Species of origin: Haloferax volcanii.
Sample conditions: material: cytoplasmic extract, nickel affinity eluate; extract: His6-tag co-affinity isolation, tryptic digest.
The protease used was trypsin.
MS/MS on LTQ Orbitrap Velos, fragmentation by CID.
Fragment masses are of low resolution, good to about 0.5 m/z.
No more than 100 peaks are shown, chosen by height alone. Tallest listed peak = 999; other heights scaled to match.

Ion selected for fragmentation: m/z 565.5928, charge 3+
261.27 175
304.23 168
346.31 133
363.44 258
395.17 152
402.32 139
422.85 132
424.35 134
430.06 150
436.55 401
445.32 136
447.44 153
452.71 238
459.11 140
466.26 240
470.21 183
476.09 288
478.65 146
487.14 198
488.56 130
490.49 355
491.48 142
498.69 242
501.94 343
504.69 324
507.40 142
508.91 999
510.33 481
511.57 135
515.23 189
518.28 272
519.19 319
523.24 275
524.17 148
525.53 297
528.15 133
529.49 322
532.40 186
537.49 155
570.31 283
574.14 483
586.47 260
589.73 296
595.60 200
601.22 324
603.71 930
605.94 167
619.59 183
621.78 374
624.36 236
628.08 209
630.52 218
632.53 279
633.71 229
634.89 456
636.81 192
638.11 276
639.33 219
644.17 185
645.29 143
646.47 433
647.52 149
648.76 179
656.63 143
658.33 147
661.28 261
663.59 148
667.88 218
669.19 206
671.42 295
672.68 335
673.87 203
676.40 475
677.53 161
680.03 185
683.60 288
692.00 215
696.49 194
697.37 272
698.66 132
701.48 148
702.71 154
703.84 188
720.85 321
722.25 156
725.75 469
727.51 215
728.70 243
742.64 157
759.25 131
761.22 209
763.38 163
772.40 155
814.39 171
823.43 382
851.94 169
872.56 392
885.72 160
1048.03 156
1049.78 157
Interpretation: THYFPPEFDAWER
Assignment confidence: high
Modified residues: none; Calculated mass: 1693.7525 Da; Precursor mass error: +2.4 ppm; Share of listed intensity explained: 22%; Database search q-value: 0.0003; Source protein: Winged helix-turn-helix transcriptional regulator (FQA18_15905, A0A558G7F8); Measured neutral mass: 1693.757 Da; Residues whose order the peaks leave open: T1-Y3, P6-E7, D9-A10
Interpreted peaks:
y2: 304.23
b3: 402.32
y3: 490.49
y3+i: 491.48
b8(2+): 510.33
y8(2+): 525.53
y9(2+): 574.14
b10(2+): 603.71
b5: 646.47
y5: 676.40
y5+i: 677.53
b11(2+): 696.49
b12(2+): 761.22
y6: 823.43
b7: 872.56